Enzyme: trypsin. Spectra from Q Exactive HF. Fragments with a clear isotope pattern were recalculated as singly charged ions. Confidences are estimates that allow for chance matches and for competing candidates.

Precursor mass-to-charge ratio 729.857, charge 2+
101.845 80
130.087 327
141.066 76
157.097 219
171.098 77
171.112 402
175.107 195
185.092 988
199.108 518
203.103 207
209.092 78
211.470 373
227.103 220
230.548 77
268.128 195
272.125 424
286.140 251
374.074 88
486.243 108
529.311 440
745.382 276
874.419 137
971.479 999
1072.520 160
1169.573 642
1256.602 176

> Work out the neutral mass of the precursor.
That works out to 1457.699 Da: (m/z − 1.00728) × 2.

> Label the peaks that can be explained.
[(171.112, "internal PT-CO"), (175.107, "a2"), (185.092, "b2-H2O"), (199.108, "internal PT"), (203.103, "b2"), (209.092, "internal PE-H2O"), (227.103, "internal PE"), (268.128, "internal TSP-H2O"), (272.125, "b3-H2O"), (286.140, "internal TSP"), (486.243, "y9++"), (529.311, "y5"), (745.382, "y7"), (874.419, "y8"), (971.479, "y9"), (1072.520, "y10"), (1169.573, "y11"), (1256.602, "y12")]

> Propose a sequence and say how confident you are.
TTSPTPETDTGPVR - very high, 99%

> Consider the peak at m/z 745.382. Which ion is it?
The identity of the m/z 745.382 peak is y7: the last 7 residues (TDTGPVR), charge 1+.

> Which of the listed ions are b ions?
b2.